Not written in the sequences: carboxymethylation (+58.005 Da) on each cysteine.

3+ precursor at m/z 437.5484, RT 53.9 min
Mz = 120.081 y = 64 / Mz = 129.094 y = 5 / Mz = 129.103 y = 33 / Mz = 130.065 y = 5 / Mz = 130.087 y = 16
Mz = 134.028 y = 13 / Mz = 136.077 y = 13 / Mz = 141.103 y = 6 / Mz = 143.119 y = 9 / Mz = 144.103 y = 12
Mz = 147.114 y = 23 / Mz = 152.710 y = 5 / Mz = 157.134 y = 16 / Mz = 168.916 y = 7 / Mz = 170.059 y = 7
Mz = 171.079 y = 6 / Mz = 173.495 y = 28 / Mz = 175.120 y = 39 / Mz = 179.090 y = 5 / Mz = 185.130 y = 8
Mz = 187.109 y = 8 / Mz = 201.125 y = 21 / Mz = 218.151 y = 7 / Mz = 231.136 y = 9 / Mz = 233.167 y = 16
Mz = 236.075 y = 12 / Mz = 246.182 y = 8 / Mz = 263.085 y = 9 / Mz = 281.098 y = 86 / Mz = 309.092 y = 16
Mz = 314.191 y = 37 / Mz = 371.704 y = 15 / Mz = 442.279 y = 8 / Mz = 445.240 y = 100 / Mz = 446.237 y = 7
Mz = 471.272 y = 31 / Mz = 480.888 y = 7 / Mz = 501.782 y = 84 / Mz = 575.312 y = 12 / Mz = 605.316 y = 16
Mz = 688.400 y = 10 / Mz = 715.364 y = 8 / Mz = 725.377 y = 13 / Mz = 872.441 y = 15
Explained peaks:
175.120	y_1
471.272	y_4
314.191	y_5^2
371.704	y_6^2
445.240	y_7^2
501.782	y_8^2
575.312	y_9^2
309.092	b_2
725.377	y_6-17
872.441	y_7-17
134.028	a_1
281.098	a_2
120.081	F immonium
Rank 1: CFIFDRPAQR, 0.99
Modifications: only the fixed ones
Formula: C58H87N17O16S
Error: -0.3 ppm
Intensity explained: 60%
Bond coverage: 7 of 9
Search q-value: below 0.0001
Measured neutral mass: 1309.623 Da

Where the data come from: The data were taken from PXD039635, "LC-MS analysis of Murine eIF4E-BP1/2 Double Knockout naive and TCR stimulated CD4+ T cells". The sample comes from Mus musculus. Sample details: material: CD4+ T cells. The enzyme used for digestion was trypsin. The spectra were recorded on Orbitrap Fusion.